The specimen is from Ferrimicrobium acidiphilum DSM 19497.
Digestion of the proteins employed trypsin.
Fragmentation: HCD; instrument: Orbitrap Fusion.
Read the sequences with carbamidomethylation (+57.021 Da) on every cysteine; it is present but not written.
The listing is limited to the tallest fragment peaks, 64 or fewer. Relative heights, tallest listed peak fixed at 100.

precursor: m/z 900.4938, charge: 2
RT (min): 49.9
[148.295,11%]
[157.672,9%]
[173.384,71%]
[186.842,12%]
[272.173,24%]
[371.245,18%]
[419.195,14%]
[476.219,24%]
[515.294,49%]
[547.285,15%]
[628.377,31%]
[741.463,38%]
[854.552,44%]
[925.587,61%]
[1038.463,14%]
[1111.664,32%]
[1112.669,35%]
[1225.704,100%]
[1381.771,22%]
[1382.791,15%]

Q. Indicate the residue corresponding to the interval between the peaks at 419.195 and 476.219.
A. The interval measures 57.024 and matches glycine (G), residue mass 57.021.

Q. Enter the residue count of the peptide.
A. Number of residues: 17.

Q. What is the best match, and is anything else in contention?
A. VGFDGVNWALLIGSVPR - near certain, 99%

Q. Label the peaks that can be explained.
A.
y2	272.173
y3	371.245
y5	515.294
y6	628.377
y7	741.463
y8	854.552
y9	925.587
y10	1111.664
y11	1225.704
b4	419.195
b5	476.219
y10 13C	1112.669

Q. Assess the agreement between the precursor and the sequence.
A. Against the calculated m/z of 900.4938, the error is 0.0 ppm.

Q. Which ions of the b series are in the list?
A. b4 and b5.